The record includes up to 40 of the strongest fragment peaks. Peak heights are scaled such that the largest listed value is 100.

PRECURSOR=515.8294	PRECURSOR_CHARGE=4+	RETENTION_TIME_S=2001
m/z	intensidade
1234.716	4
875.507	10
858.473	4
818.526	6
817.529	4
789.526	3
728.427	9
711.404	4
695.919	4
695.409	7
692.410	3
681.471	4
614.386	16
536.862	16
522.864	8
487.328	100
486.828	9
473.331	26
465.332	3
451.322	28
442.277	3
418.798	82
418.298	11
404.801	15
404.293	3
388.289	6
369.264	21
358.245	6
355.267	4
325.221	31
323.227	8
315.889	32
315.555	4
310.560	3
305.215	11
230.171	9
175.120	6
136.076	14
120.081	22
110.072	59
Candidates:
1. (tmtpro)-K(tmtpro)VHVIFNYK(tmtpro), 99%
PTMs: a TMTpro tag on the N-terminus, a TMTpro tag on K1 and a TMTpro tag on K9
Elemental formula: C80[13C]21H161N17[15N]6O21
Monoisotopic mass: 2059.2764 Da
Error: +5.9 ppm
Intensity explained: 68%
Neutral mass: 2059.288 Da
Order not fixed by the main ion series: I5-F6
Peak annotations:
y1 451.322
y2 614.386
y3 728.427
b1^2+ 369.264
b2^2+ 418.798
b3^2+ 487.328
b3^3+ 325.221
b4^2+ 536.862
b4^3+ 358.245
y3-17 711.404
y4-17 858.473
imm H 110.072
imm F 120.081
imm Y 136.076
tag ion 305.215

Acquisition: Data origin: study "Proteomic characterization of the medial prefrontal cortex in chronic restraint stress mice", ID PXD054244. The specimen is from Mus musculus. Medial prefrontal cortex lysed in SDS buffer with protease inhibitors, reduced with DTT, alkylated with iodoacetamide, acetone precipitated, digested, TMT labelled; LC-MS/MS on Orbitrap Fusion Lumos. The proteins had been digested by trypsin. What were the spectra measured on? Orbitrap Fusion Lumos.